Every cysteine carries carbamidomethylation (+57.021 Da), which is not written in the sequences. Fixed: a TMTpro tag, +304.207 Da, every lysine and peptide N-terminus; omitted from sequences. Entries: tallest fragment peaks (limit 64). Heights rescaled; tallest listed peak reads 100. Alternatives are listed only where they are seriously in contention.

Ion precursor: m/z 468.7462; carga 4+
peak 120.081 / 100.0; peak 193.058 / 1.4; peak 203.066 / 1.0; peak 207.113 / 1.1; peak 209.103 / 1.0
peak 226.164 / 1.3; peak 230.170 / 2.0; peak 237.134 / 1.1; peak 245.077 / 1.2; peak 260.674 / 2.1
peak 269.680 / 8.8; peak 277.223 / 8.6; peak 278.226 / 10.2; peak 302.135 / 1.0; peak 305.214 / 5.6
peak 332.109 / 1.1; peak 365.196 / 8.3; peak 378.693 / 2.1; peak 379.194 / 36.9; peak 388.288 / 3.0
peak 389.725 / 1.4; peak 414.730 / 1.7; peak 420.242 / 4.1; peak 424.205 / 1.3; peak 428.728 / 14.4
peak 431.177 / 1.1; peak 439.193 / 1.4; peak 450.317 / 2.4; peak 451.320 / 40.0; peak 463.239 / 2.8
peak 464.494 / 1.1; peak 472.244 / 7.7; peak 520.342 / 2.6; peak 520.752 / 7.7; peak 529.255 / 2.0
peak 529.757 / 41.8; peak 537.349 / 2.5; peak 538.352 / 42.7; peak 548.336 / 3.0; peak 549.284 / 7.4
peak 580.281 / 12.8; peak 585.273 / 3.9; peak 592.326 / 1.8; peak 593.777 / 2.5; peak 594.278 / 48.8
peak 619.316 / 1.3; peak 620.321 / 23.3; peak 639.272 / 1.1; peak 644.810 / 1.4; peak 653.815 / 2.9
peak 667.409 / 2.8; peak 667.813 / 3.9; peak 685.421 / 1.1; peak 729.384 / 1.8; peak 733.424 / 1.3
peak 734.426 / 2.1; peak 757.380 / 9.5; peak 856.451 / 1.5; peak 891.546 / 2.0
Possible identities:
1. DEAHVSDEFSK, probability 99%
Molecular formula: C69[13C]14H128N16[15N]4O28
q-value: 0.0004
Protein match: Reticulon-4 (Rtn4, Q99P72)
Residues: 900-910
Order not fixed by the main ion series: none
Marked peaks: 120.08: immonium F, 203.07: internal SD, 209.10: internal AH, 226.16: y1++, 237.13: internal HV, 245.08: internal DE, 260.67: y2-H2O++, 269.68: y2++, 302.14: internal VSD, 305.21: whole tag, 332.11: internal SDE, 379.19: b4++, 420.24: b1, 428.73: b5++, 431.18: internal VSDE, 439.19: internal HVSD, 451.32: y1, 463.24: b6-H2O++, 464.49: precursor-NH3++++, 472.24: b6++, 520.34: y2-H2O, 520.75: b7-H2O++, 529.76: b7++, 538.35: y2, 549.28: b2, 585.27: b8-H2O++, 592.33: a3, 594.28: b8++, 620.32: b3, 667.41: y3-H2O, 667.81: b9++, 685.42: y3, 729.38: a4, 757.38: b4, 856.45: b5

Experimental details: This sample is of Mus musculus origin. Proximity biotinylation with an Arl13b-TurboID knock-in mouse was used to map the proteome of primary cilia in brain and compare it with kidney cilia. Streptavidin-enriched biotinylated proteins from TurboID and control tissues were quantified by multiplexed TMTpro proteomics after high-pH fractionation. Proteins were subjected to digestion with trypsin. The fragmentation method was HCD.